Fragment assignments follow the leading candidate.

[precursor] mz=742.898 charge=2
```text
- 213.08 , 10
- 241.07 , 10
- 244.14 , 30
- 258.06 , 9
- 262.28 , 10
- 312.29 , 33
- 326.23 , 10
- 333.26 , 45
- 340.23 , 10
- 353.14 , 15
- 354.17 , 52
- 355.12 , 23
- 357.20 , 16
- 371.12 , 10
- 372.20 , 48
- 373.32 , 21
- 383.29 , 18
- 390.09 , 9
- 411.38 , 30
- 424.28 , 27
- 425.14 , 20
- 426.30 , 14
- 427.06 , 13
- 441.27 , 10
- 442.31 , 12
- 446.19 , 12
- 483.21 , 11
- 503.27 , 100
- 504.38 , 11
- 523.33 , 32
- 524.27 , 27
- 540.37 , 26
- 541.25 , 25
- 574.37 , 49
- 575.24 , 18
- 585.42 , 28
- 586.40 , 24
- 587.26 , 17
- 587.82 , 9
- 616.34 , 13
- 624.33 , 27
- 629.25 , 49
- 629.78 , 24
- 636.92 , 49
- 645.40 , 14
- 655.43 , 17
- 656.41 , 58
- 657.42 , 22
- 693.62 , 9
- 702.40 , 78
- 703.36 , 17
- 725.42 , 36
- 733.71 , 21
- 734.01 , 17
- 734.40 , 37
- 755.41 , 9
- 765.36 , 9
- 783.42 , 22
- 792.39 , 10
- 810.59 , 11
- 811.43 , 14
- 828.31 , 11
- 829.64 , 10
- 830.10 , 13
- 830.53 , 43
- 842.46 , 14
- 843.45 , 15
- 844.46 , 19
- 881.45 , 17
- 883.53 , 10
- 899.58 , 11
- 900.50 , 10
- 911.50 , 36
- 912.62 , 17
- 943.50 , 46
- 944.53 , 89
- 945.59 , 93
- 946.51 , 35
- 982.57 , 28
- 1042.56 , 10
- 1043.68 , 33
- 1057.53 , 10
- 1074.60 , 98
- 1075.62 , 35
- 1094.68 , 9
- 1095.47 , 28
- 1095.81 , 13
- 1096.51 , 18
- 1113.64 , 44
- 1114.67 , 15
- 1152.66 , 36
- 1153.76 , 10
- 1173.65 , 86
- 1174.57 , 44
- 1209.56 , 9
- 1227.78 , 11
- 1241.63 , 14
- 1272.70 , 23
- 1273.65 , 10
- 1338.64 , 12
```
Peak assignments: y3 +GEK 333.26 | y4 +L 446.19 | y5 +G 503.27 | y6 +A 574.37 | y7 +A 645.40 | y8 +G 702.40 | y9 +Q 830.53 | y10 +D 945.59 | y11 +E 1074.60 | y12 +V 1173.65 | y13 +V 1272.70 | y13++ 636.92 | y14++ +L 693.62 | b2 +VL 213.08 | b3 +V 312.29 | b4 +V 411.38 | b5 +E 540.37 | b6 +D 655.43 | b7 +Q 783.42 | b9 +GA 911.50 | b10 +A 982.57 | b12 +GL 1152.66 | y11-NH3 1057.53 | a4 383.29 | parent-H2O++ 734.01 | y5 isotope 504.38 | y6 isotope 575.24 | y8 isotope 703.36 | b9 isotope 912.62 | y10 isotope 946.51 | y11 isotope 1075.62 | b12 isotope 1153.76 | y12 isotope 1174.57 | y13 isotope 1273.65
Interpretation: VLVVEDQGAAGLGEK [very high, 99%]
Elemental formula: C64H109N17O23
Calculated mass: 1483.7882 Da
Explained intensity: 46%
Organism: Prymnesium parvum
Residues whose order the peaks leave open: G13-K15

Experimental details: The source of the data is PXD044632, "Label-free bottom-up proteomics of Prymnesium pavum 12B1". Sampled organism(s): Prymnesium parvum. Sample conditions: strain: 12B1; material: lyophilized cell pellet; extract: tryptic peptides (urea/SDS lysate). enzyme=trypsin. Acquisition details: instrument Orbitrap Fusion, fragmentation CID. Fragments were measured at unit resolution, so match them within 0.5 m/z.